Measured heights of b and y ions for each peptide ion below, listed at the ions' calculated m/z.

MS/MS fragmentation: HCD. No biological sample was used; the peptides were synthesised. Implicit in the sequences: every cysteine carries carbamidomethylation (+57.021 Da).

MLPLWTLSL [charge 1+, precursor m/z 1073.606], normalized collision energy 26
    (245.132,4%) (b2)
    (342.185,13%) (b3)
    (455.269,16%) (b4)
    (619.345,15%) (y5)
    (641.348,30%) (b5)
    (742.396,53%) (b6)
    (829.482,100%) (y7)
    (855.480,24%) (b7)
    (942.512,42%) (b8)

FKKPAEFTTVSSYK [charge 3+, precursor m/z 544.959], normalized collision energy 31
    (147.113,36%) (y1)
    (276.171,18%) (b2)
    (310.176,23%) (y2)
    (351.203,14%) (b6^2)
    (397.208,16%) (y3)
    (404.266,5%) (b3)
    (424.737,20%) (b7^2)
    (475.261,14%) (b8^2)
    (484.240,82%) (y4)
    (525.785,14%) (b9^2)
    (572.355,5%) (b5)
    (575.319,5%) (b10^2)
    (583.309,61%) (y5)
    (662.351,5%) (b12^2)
    (679.354,36%) (y12^2)
    (684.356,100%) (y6)
    (701.398,34%) (b6)
    (743.401,11%) (y13^2)
    (743.882,14%) (b13^2)
    (785.404,73%) (y7)
    (848.466,16%) (b7)
    (932.472,25%) (y8)
    (949.514,11%) (b8)
    (1229.605,9%) (y11)

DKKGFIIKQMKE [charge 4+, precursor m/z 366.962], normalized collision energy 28
    (148.060,35%) (y1)
    (276.155,100%) (y2)
    (332.178,5%) (y5^2)
    (345.203,10%) (b6^2)
    (372.224,5%) (b3)
    (388.720,25%) (y6^2)
    (401.745,5%) (b7^2)
    (407.196,15%) (y3)
    (429.246,5%) (b4)
    (439.929,5%) (b11^3)
    (445.262,20%) (y7^2)
    (450.604,5%) (y11^3)
    (535.254,10%) (y4)
    (576.314,5%) (b5)
    (663.349,10%) (y5)
    (689.398,15%) (b6)
    (776.433,5%) (y6)
    (802.482,5%) (b7)

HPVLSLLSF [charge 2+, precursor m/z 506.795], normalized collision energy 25
    (166.086,71%) (y1)
    (253.118,100%) (y2)
    (366.202,4%) (y3)
    (380.739,5%) (b7^2)
    (424.255,20%) (b8^2)
    (647.388,50%) (b6)
    (760.472,96%) (b7)
    (847.504,42%) (b8)

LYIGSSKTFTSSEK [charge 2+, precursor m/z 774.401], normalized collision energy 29
    (147.113,18%) (y1)
    (276.155,8%) (y2)
    (277.155,100%) (b2)
    (363.187,8%) (y3)
    (390.239,5%) (b3)
    (450.219,8%) (y4)
    (551.267,18%) (y5)
    (579.786,31%) (y11^2)
    (636.328,95%) (y12^2)
    (636.827,74%) (b12^2)
    (698.336,10%) (y6)
    (717.859,44%) (y13^2)
    (799.383,28%) (y7)
    (927.478,10%) (y8)
    (1014.510,21%) (y9)
    (1101.542,18%) (y10)
    (1158.564,74%) (y11)
    (1271.648,41%) (y12)
    (1272.647,28%) (b12)

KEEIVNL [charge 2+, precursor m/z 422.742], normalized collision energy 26
    (132.102,47%) (y1)
    (246.145,28%) (y2)
    (258.145,10%) (b2)
    (300.174,6%) (b5^2)
    (387.187,8%) (b3)
    (500.271,100%) (b4)
    (599.340,62%) (b5)
    (713.383,34%) (b6)

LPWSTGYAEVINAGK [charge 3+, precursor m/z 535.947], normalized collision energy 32
    (147.113,21%) (y1)
    (204.134,19%) (y2)
    (211.144,6%) (b2)
    (251.653,8%) (y5^2)
    (275.171,30%) (y3)
    (301.187,9%) (y6^2)
    (389.214,56%) (y4)
    (397.223,12%) (b3)
    (502.298,100%) (y5)
    (601.367,80%) (y6)
    (642.325,12%) (b6)
    (730.409,55%) (y7)
    (801.446,18%) (y8)
    (805.388,18%) (b7)
    (876.425,6%) (b8)
    (1005.468,7%) (b9)

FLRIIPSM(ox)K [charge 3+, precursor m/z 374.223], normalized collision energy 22
    (209.134,1%) (b3^2)
    (239.620,31%) (y4^2)
    (261.160,3%) (b2)
    (265.676,12%) (b4^2)
    (294.148,5%) (y2)
    (322.218,5%) (b5^2)
    (381.180,11%) (y3)
    (417.261,11%) (b3)
    (430.755,8%) (y7^2)
    (478.233,100%) (y4)
    (487.297,14%) (y8^2)
    (530.345,51%) (b4)
    (643.429,17%) (b5)

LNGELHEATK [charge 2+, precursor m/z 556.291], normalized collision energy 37
    (147.113,46%) (y1)
    (228.134,43%) (b2)
    (248.160,30%) (y2)
    (285.156,21%) (b3)
    (293.153,7%) (y5^2)
    (319.198,35%) (y3)
    (349.695,14%) (y6^2)
    (414.198,11%) (b4)
    (442.727,29%) (y8^2)
    (448.240,60%) (y4)
    (499.749,24%) (y9^2)
    (527.282,1%) (b5)
    (585.299,100%) (y5)
    (664.341,5%) (b6)
    (698.383,67%) (y6)
    (793.384,5%) (b7)
    (827.426,13%) (y7)
    (864.421,3%) (b8)
    (884.447,83%) (y8)
    (965.469,2%) (b9)
    (998.490,48%) (y9)

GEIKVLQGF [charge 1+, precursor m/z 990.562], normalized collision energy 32
    (166.086,3%) (y1)
    (187.071,13%) (b2)
    (300.155,29%) (b3)
    (351.166,4%) (y3)
    (428.250,21%) (b4)
    (464.250,3%) (y4)
    (527.319,100%) (b5)
    (640.403,35%) (b6)
    (691.414,11%) (y6)
    (768.461,11%) (b7)
    (804.498,4%) (y7)
    (825.483,2%) (b8)

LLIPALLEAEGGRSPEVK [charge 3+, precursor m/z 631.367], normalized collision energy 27
    (227.175,37%) (b2)
    (246.181,3%) (y2)
    (340.259,6%) (b3)
    (636.333,2%) (y12^2)
    (692.875,4%) (y13^2)
    (728.394,3%) (y14^2)
    (776.920,100%) (y15^2)
    (829.453,1%) (y8)
    (833.462,18%) (y16^2)
    (890.004,2%) (y17^2)

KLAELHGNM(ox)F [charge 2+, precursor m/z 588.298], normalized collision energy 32
    (166.086,5%) (y1)
    (242.186,18%) (b2)
    (313.122,31%) (y2)
    (313.223,7%) (b3)
    (346.708,4%) (b6^2)
    (375.219,5%) (b7^2)
    (427.165,7%) (y3)
    (432.240,65%) (b8^2)
    (442.266,9%) (b4)
    (484.186,7%) (y4)
    (505.758,47%) (b9^2)
    (555.350,16%) (b5)
    (621.245,49%) (y5)
    (692.409,45%) (b6)
    (734.329,29%) (y6)
    (749.430,9%) (b7)
    (863.473,13%) (b8)
    (934.409,100%) (y8)
    (1047.493,51%) (y9)